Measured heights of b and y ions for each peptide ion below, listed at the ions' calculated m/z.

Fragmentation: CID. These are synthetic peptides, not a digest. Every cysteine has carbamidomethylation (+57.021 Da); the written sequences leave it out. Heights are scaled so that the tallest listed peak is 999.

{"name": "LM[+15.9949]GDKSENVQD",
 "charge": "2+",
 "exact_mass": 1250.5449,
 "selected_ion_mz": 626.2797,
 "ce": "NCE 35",
 "mzs": [261.127,262.103,318.148,361.172,433.175,446.197,495.732,559.761,561.270,569.738,604.257,648.302,691.289,777.345,819.384,891.388,934.411,990.456,991.433,1138.468],
 "intensities": [110,130,10,20,70,20,50,380,100,180,80,20,20,20,160,30,50,320,999,30],
 "ann": ["b2","y2","b3","y3","b4","b8++","b9++","b10++","b5","y10++","y5","b6","y6","b7","y7","b8","y8","b9","y9","y10"]}

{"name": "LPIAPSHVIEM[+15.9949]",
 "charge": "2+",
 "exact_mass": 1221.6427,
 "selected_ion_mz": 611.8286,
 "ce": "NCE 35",
 "mzs": [211.144,295.096,324.228,358.708,395.265,408.180,414.700,464.784,492.318,506.760,507.248,529.306,555.287,579.350,644.307,716.409,731.339,815.477,828.392,899.429,928.561,1012.513,1057.604,1109.566],
 "intensities": [170,190,130,20,290,210,90,40,20,60,90,300,999,190,40,70,30,320,939,539,669,260,300,20],
 "ann": ["b2","y2","b3","b7++","b4","y3","y7++","b9++","b5","y9++","y4","b10++","y10++","b6","y5","b7","y6","b8","y7","y8","b9","y9","b10","y10"]}

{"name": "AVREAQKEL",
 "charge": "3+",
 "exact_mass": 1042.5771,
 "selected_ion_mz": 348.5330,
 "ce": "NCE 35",
 "mzs": [132.102,171.113,228.632,259.153,264.150,294.671,327.214,328.180,389.239,392.227,437.243,456.257,486.777,517.298,527.294],
 "intensities": [40,100,10,10,70,20,100,50,90,20,999,310,210,100,20],
 "ann": ["y1","b2","b4++","y4++","b5++","y5++","b3","b6++","y3","b7++","y7++","b4","y8++","y4","b5"]}

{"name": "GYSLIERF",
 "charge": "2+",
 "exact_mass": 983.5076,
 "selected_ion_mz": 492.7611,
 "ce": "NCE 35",
 "mzs": [166.086,221.092,282.661,308.124,322.187,339.203,382.719,410.222,421.208,451.230,464.250,534.292,564.314,663.335,677.398,764.430,819.436],
 "intensities": [140,200,20,180,230,20,170,390,280,879,170,400,999,130,290,729,569],
 "ann": ["y1","b2","y4++","b3","y2","y5++","y6++","b7++","b4","y3","y7++","b5","y4","b6","y5","y6","b7"]}